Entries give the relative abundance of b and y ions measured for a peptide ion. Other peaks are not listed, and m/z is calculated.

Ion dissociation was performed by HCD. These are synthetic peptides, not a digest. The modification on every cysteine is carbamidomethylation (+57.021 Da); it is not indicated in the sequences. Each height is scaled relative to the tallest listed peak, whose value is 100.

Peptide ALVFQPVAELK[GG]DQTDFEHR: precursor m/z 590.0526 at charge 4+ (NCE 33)
175.119	18	y1
185.128	72	b2
284.197	20	b3
294.648	2	y4++
312.178	31	y2
352.162	2	y5++
402.685	2	y6++
431.265	5	b4
441.220	13	y3
466.715	1	y7++
468.229	2	y10+++
524.228	3	y8++
559.324	11	b5
588.289	35	y4
600.295	20	y14+++
645.297	21	y9++
656.377	3	b6
701.839	24	y10++
703.316	25	y5
766.360	13	y11++
801.879	53	y12++
804.363	24	y6
851.413	11	y13++
899.940	100	y14++
932.422	21	y7
963.969	1	y15++
1047.449	36	y8
1289.587	14	y9
1402.671	7	y10
1531.714	4	y11
1602.751	5	y12

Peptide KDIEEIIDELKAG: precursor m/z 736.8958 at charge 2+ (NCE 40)
147.076	7	y2
244.129	86	b2
275.171	100	y3
357.213	64	b3
388.255	14	y4
486.256	36	b4
615.298	64	b5
728.383	86	b6
841.467	29	b7
956.494	50	b8
1085.536	21	b9

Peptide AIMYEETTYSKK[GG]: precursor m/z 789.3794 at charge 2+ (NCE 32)
185.128	100	b2
261.156	40	y1
316.169	38	b3
389.251	54	y2
476.283	73	y3
639.346	53	y4
740.394	51	y5
841.441	52	y6
970.484	60	y7
1099.527	70	y8
1262.590	56	y9
1393.630	27	y10

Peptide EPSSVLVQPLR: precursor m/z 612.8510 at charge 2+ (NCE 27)
175.119	6	y1
227.103	2	b2
288.203	1	y2
363.237	2	y6++
385.256	51	y3
401.167	1	b4
412.771	2	y7++
500.235	3	b5
513.314	56	y4
548.330	7	y10++
612.383	71	y5
712.388	2	b7
725.467	100	y6
824.535	16	y7
911.567	8	y8
998.599	12	y9